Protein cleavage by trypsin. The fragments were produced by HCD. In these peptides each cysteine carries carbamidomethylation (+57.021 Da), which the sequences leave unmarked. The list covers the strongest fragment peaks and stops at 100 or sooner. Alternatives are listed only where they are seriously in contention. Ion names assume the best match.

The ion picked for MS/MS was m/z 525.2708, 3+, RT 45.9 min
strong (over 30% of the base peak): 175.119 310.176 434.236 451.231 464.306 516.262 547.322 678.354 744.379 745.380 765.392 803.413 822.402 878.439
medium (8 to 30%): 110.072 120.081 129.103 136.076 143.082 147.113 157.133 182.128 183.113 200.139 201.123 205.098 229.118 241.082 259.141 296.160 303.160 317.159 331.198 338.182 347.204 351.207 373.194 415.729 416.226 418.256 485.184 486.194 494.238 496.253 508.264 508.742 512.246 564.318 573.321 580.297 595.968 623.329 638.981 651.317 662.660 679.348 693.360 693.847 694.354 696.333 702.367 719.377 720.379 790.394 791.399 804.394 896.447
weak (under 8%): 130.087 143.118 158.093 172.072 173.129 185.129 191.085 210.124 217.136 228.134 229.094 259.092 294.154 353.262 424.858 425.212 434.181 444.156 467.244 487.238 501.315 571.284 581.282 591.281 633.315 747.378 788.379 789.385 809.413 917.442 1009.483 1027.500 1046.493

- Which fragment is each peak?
  175.12 = y1, 347.20 = y3, 434.24 = y4, 547.32 = y5, 678.35 = y6, 765.39 = y7, 201.12 = b2, 338.18 = b3, 425.21 = b4, 512.25 = b5, 696.33 = b7, 809.41 = b8, 896.45 = b9, 158.09 = y1-NH3, 259.14 = y2-NH3, 416.23 = y4-H2O, 747.38 = y7-H2O, 183.11 = b2-H2O, 494.24 = b5-H2O, 791.40 = b8-H2O, 878.44 = b9-H2O, 1009.48 = b10-H2O, 173.13 = a2, 110.07 = H immonium

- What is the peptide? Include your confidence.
  SLHSSPSLSMISATR, 99%

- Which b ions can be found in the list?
  b2, b3, b4, b5, b7, b8 and b9.

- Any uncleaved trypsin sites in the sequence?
  Missed sites: 0.